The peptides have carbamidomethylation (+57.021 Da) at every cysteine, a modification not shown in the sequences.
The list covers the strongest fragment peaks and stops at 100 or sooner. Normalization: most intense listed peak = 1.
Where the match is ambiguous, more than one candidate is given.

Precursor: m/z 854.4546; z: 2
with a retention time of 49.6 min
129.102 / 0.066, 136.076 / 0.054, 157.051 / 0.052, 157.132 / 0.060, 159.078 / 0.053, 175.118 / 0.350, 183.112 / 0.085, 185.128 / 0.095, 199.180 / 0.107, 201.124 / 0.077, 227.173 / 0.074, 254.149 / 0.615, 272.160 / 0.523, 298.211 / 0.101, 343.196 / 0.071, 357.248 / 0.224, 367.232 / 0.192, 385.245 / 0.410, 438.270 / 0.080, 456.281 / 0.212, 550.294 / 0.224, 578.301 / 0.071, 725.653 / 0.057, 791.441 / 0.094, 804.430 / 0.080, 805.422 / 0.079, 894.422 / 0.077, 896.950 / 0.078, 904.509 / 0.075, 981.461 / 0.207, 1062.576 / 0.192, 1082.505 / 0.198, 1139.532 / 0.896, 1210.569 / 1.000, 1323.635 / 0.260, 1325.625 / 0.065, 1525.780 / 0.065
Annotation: 175.118 [y1], 550.294 [y4], 894.422 [y7], 981.461 [y8], 1082.505 [y9], 1139.532 [y10], 1210.569 [y11], 1323.635 [y12], 201.124 [b2], 272.160 [b3], 385.245 [b4], 183.112 [b2-H2O], 254.149 [b3-H2O], 367.232 [b4-H2O], 357.248 [a4], 157.132 [internal AL-CO], 159.078 [internal SA], 185.128 [internal AL], 199.180 [internal LL-CO], 227.173 [internal LL], 298.211 [internal ALL], 343.196 [internal LAGT]
Putative IDs:
1. LSALLAGTSTQDFLDR, probability 0.90
PTMs: none
Molecular formula: C74H122N20O26
Calculated mass: 1706.8839 Da
Error: +6.3 ppm
Share of listed intensity explained: 82%

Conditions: Sample species: Amycolatopsis mediterranei S699. The sample: material: cells. The proteins were cleaved with trypsin. Source instrument: Q Exactive.